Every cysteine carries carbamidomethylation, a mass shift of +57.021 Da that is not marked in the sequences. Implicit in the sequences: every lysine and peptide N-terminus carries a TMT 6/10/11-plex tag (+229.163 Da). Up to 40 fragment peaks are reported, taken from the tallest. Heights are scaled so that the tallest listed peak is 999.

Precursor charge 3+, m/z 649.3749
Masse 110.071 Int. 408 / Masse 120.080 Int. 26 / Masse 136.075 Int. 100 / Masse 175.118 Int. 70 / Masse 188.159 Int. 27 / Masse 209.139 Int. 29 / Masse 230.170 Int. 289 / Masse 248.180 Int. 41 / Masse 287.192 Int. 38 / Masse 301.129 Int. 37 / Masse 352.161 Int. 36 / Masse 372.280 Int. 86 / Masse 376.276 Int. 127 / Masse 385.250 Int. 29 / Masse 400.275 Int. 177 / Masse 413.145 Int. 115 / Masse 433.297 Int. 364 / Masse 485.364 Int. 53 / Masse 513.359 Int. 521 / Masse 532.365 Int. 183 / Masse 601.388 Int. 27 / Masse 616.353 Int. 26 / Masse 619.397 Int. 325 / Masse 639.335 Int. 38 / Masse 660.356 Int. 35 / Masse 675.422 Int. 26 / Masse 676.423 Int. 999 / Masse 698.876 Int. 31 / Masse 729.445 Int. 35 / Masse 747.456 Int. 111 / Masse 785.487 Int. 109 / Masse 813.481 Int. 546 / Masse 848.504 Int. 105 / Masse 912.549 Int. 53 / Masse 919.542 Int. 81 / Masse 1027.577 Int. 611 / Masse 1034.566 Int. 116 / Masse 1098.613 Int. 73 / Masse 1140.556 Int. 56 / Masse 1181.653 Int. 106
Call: GIIYHVDATQSVGK [99%]
Modified residues: only the fixed ones; Theoretical neutral mass: 1945.1039 Da; Intensity explained: 92%; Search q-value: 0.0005; Neutral mass: 1945.103 Da; Order not fixed by the main ion series: none
Fragment ions: 110.071 (immonium H), 136.075 (immonium Y), 230.170 (cleaved tag), 287.192 (b(1)), 301.129 (int(YH)), 352.161 (int(HVD)), 372.280 (a(2)), 376.276 (y(1)), 400.275 (b(2)), 433.297 (y(2)), 485.364 (a(3)), 513.359 (b(3)), 532.365 (y(3)), 601.388 (y(4)-H2O), 619.397 (y(4)), 676.423 (b(4)), 698.876 (b(11)-H2O 2+), 729.445 (y(5)-H2O), 747.456 (y(5)), 785.487 (a(5)), 813.481 (b(5)), 848.504 (y(6)), 912.549 (b(6)), 919.542 (y(7)), 1027.577 (b(7)), 1034.566 (y(8)), 1098.613 (b(8)), 1181.653 (b(9)-H2O)

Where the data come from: The digest was prepared with trypsin. Spectra were acquired on Orbitrap Fusion Lumos.